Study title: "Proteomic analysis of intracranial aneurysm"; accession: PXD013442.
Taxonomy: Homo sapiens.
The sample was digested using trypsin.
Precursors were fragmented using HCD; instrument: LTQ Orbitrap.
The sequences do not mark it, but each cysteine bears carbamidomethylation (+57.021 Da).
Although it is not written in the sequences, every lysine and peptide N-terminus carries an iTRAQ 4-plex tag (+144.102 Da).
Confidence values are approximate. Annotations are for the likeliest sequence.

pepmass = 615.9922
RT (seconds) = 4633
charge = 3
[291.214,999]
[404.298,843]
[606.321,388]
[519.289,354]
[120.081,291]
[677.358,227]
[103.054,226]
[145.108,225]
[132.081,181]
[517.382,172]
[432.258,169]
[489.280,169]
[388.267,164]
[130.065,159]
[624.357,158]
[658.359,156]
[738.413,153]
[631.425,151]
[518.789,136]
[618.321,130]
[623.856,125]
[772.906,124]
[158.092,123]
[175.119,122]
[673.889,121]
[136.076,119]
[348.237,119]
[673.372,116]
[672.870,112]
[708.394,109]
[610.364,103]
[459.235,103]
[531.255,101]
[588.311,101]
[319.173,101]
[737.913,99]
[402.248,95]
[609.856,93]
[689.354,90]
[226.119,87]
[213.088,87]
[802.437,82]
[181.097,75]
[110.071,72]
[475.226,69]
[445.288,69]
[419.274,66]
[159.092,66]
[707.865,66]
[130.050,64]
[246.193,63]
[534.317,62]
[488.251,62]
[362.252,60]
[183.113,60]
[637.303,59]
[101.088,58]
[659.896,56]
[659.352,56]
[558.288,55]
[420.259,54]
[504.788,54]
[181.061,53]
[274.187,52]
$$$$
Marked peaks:
606.321: b8-NH3(2+)
145.108: intact tag
432.258: y4
489.280: y5
658.359: y11(2+)
618.321: y6
158.092: y1-NH3
175.119: y1
531.255: b3
159.092: immonium W
707.865: b10(2+)
558.288: b7(2+)
Candidate: EQELREWIEGVTGR
Match confidence: 0.90
Other possibilities: -
Monoisotopic mass: 1844.9503 Da
Intensity explained: 19%
Bonds covered: 6 of 13
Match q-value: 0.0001
From protein: Calponin-1 (CNN1, P51911)
Position in protein: 31-44